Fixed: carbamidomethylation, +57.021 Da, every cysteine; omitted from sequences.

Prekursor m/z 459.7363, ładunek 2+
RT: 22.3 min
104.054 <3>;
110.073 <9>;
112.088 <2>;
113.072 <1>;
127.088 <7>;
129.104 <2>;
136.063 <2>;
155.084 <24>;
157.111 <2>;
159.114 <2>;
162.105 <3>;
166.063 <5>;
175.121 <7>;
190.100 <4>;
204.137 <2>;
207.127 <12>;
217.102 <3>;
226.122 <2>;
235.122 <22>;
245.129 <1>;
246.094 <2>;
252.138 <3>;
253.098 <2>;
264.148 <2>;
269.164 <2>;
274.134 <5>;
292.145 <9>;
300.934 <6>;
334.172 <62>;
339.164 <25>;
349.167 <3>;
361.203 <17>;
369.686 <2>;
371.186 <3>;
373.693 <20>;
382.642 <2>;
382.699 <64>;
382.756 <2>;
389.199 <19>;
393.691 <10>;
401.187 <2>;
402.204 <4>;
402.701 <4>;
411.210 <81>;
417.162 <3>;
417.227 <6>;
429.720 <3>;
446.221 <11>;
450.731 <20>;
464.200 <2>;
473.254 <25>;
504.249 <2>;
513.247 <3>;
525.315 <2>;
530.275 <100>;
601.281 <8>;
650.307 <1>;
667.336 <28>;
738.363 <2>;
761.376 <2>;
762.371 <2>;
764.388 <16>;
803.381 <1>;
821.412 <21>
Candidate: PGPHGPNSR
Posterior probability: 0.99
Precursor mass error: +12.3 ppm | Share of listed intensity explained: 83% | Cleavages seen: 6 of 8 | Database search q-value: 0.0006 | Residues the ladder does not order: P6-S8
Ion assignments: 175.12 y(1); 473.25 y(4); 530.28 y(5); 667.34 y(6); 334.17 y(6)^2; 764.39 y(7); 382.70 y(7)^2; 821.41 y(8); 411.21 y(8)^2; 155.08 b(2); 252.14 b(3); 389.20 b(4); 446.22 b(5); 157.11 y(1)-H2O; 245.13 y(2)-NH3; 513.25 y(5)-NH3; 650.31 y(6)-NH3; 373.69 y(7)-H2O^2; 402.20 y(8)-H2O^2; 402.70 y(8)-NH3^2; 371.19 b(4)-H2O; 127.09 a(2); 361.20 a(4); 450.73 precursor-H2O^2; 207.13 int. PH-CO; 235.12 int. PH; 292.15 int. GPH; 349.17 int. GPHG; 110.07 Imm-H; 112.09 Imm-R-NH3

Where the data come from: Recorded for this sample: material: bacterial cells; medium: meat simulation medium; time: exponential growth phase. Enzyme used for proteolysis: trypsin. Mass spectrometer Q Exactive HF-X, fragmentation HCD.